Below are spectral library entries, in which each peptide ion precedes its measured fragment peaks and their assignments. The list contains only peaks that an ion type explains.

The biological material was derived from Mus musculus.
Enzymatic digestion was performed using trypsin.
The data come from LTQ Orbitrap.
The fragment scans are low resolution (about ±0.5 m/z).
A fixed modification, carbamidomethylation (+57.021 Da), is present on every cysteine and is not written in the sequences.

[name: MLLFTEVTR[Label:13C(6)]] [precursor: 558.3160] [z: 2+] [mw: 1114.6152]
m/z|I|Ion
871.23|100|y(7)+
549.03|72|p-H2O++
758.28|66|y(6)+
611.42|30|y(5)+
245.08|23|b(2)+
358.18|20|b(3)+
217.19|16|a(2)+
427.18|14|y(7)-H2O++
505.21|13|b(4)+
510.20|12|y(4)+
853.30|10|y(7)-H2O+
381.27|8|y(3)+
854.31|7|y(7)-H2O+ isotope
282.28|7|y(2)+
359.26|5|b(3)+ isotope
984.49|4|y(8)+
735.31|4|b(6)+
717.28|2|b(6)-H2O+
917.36|2|b(8)-H2O+
$$$$
P(correct): 0.99

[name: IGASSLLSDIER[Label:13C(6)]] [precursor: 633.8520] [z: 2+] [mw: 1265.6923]
m/z|I|Ion
624.74|100|p-H2O++
738.57|55|y(6)+
851.61|27|y(7)+
538.40|18|y(4)+
938.70|15|y(8)+
511.42|15|b(6)-H2O+
1025.58|14|y(9)+
529.32|11|b(6)+
711.36|10|b(8)-H2O+
423.31|7|y(3)+
416.23|6|b(5)+
1153.64|5|y(11)+
844.54|4|b(9)+
642.35|3|b(7)+
$$$$
P(correct): 0.99

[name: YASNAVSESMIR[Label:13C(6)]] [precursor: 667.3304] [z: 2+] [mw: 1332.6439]
m/z|I|Ion
728.29|100|y(6)+
658.29|67|p-H2O++
827.28|66|y(7)+
1099.32|28|y(10)+
729.26|22|y(6)+ isotope
589.22|18|b(6)-NH3+
641.18|18|y(5)+
624.34|16|y(5)-NH3+
512.28|15|y(4)+
828.37|14|y(7)+ isotope
898.46|14|y(8)+
588.17|13|b(6)-H2O+
606.22|13|b(6)+
507.14|10|b(5)+
490.15|10|b(5)-NH3+
541.24|9|y(10)-H2O++
294.25|8|y(2)+
489.14|7|b(5)-H2O+
425.29|6|y(3)+
235.18|5|b(2)+
822.28|4|b(8)+
491.16|4|b(5)-NH3+ isotope
508.17|3|b(5)+ isotope
899.56|3|y(8)+ isotope
710.33|3|y(6)-H2O+
418.17|3|b(4)-H2O+
322.09|3|b(3)+
804.33|3|b(8)-H2O+
1081.44|3|y(10)-H2O+
436.13|2|b(4)+
642.06|2|y(5)+ isotope
$$$$
P(correct): 0.99

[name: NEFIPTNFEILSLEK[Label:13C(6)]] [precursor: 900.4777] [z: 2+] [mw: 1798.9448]
m/z|I|Ion
1296.73|100|y(11)+
391.27|25|b(3)+
504.24|15|b(4)+
1409.94|8|y(12)+
1318.53|4|b(11)+
1557.01|3|y(13)+
649.08|3|y(11)++
373.27|2|b(3)-H2O+
601.26|2|b(5)+
392.40|2|b(3)+ isotope
$$$$
P(correct): 0.99

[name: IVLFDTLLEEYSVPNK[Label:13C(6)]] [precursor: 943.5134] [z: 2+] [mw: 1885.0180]
m/z|I|Ion
1522.75|100|b(13)+
364.36|86|y(3)+
825.35|70|y(7)-NH3+
1423.52|61|b(12)+
463.45|34|y(4)+
1336.56|24|b(11)+
1405.57|21|b(12)-H2O+
1044.61|19|b(9)+
550.33|18|y(5)+
1173.59|13|b(10)+
713.33|12|y(6)+
915.62|10|b(8)+
1523.74|10|b(13)+ isotope
842.36|9|y(7)+
1424.48|8|b(12)+ isotope
1084.66|7|y(9)+
802.44|6|b(7)+
1337.54|6|b(11)+ isotope
1733.90|5|b(15)+
$$$$
P(correct): 0.99